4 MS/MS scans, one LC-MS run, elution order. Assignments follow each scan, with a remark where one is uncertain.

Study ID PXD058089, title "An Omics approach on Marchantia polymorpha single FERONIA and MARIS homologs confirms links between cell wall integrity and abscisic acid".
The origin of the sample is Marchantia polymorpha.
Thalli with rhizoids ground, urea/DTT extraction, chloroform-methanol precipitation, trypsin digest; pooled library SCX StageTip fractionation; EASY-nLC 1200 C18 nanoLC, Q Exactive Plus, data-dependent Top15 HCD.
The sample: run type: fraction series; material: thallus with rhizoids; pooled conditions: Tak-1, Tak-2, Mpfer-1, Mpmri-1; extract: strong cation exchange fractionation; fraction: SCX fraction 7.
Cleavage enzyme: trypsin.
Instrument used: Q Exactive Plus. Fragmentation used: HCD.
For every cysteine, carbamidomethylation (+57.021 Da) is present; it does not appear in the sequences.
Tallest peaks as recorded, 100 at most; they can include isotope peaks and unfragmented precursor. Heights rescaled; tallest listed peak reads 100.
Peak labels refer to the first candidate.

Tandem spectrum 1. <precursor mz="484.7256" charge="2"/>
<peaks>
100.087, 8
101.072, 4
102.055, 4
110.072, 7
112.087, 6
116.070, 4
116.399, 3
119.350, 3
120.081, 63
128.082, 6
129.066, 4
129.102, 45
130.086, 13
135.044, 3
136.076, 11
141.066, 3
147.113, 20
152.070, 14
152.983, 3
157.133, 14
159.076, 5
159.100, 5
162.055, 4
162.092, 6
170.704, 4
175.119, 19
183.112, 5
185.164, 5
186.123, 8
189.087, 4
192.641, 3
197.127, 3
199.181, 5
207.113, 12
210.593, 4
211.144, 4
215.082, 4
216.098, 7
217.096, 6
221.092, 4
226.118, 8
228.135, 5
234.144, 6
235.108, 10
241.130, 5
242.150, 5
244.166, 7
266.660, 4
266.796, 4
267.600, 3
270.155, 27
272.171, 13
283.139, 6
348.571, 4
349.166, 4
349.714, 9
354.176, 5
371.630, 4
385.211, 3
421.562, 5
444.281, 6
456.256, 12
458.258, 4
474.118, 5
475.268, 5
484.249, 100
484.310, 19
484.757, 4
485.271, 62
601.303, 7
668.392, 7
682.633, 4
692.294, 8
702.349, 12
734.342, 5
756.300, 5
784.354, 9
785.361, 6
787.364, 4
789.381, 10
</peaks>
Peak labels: none made
Peptide: unassigned

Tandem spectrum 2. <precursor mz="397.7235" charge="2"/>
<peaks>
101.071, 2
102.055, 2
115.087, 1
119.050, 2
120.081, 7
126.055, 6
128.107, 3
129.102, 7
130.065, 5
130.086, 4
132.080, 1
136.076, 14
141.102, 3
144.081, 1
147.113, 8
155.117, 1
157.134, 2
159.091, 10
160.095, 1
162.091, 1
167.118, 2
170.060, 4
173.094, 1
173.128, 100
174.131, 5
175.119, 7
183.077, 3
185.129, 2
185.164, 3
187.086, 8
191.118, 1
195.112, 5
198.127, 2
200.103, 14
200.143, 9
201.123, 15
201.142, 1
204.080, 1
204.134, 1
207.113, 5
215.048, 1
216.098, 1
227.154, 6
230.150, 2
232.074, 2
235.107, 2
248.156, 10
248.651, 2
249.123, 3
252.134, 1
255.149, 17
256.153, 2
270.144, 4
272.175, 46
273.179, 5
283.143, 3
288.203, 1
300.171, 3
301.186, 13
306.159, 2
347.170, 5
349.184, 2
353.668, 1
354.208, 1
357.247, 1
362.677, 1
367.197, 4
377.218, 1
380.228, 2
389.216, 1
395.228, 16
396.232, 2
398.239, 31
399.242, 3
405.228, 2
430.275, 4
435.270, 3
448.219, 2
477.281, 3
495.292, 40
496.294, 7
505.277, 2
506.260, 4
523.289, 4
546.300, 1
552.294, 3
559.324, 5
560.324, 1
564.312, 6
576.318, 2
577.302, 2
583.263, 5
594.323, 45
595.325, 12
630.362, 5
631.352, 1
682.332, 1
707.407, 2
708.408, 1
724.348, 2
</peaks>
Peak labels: y1 +K (147.11), y3 +FT (395.23), y4 +Q (523.29), y5 +A (594.32), y6 +L (707.41), y6^2 (354.21), b2 +SL (201.12), y1-18 (129.10), y1-17 (130.09), y2-18 (230.15), y3-18 (377.22), y4-18 (505.28), y4-17 (506.26), y5-18 (576.32), y5-17 (577.30), a2 (173.13), int(AQF) (347.17), int(AQFT) (448.22), Q immonium (101.07), F immonium (120.08), a2 M+1 (174.13), y3 M+1 (396.23), y5 M+1 (595.33), y6 M+1 (708.41)
Peptide: SLAQFTK - 98%
Molecular formula: C36H59N9O11
Calculated monoisotopic mass: 793.4334 Da
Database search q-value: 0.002
Order not fixed by the main ion series: F5-T6

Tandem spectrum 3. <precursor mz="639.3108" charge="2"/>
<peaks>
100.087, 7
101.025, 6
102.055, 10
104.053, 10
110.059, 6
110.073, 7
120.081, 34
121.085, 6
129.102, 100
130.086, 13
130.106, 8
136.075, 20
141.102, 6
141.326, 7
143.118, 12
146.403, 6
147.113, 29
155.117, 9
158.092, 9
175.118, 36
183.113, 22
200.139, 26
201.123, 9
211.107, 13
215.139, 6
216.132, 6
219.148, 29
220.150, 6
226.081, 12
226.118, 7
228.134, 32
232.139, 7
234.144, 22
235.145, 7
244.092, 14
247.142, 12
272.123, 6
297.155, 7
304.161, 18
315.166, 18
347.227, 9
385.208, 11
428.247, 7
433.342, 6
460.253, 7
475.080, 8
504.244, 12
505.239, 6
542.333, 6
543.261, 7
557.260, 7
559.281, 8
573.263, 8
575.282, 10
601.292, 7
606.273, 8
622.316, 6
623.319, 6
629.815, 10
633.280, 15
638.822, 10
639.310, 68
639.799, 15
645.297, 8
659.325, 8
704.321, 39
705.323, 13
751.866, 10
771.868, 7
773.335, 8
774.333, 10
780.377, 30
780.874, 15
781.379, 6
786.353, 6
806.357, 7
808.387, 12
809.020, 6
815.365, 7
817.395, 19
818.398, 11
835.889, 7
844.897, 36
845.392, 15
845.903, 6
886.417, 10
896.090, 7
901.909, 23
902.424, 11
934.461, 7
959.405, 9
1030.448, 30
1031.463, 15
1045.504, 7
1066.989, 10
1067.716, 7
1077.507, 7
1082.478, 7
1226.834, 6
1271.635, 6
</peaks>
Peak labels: none made
Peptide: unknown

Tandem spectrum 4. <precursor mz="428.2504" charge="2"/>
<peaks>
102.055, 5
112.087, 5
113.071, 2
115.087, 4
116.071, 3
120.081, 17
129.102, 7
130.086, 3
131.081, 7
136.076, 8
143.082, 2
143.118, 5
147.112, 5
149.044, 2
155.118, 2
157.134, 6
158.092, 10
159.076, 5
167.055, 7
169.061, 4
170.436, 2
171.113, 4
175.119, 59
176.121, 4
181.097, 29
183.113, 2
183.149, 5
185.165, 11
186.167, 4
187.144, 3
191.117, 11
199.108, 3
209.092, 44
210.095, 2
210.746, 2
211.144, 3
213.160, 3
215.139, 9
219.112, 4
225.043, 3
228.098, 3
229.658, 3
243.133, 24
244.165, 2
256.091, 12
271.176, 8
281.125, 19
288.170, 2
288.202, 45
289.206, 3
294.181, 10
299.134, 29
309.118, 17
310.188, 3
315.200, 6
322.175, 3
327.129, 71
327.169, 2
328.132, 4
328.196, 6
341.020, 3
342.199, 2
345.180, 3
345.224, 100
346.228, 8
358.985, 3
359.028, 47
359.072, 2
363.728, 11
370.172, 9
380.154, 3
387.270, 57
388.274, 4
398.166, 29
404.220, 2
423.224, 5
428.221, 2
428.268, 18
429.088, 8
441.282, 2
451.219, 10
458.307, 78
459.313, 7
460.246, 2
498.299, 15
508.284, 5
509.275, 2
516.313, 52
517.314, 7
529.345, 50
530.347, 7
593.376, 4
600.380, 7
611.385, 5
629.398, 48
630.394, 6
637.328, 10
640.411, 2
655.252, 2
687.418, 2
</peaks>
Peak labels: y1 +R (175.12), y2 +L (288.20), y3 +V (387.27), y4 +E (516.31), y5 +L (629.40), y5^2 (315.20), y6^2 +P (363.73), y1-17 (158.09), y2-17 (271.18), y4-18 (498.30), y5-18 (611.39), b2-18 (209.09), b3-18 (322.18), b4-18 (451.22), a1 (102.06), a2 (199.11), int(LEV) (342.20), R-17 immonium (112.09), y1 M+1 (176.12), b2-18 M+1 (210.10), y2 M+1 (289.21), y3 M+1 (388.27), y4 M+1 (517.31)
Peptide: EPLEVLR - 95%
Molecular formula: C38H66N10O12
Calculated monoisotopic mass: 854.4862 Da
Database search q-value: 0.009
Protein match: Nuclear pore complex protein Nup205 (AXG93_977s1120, A0A176WBF7)
Protein positions: 110-116
Order not fixed by the main ion series: none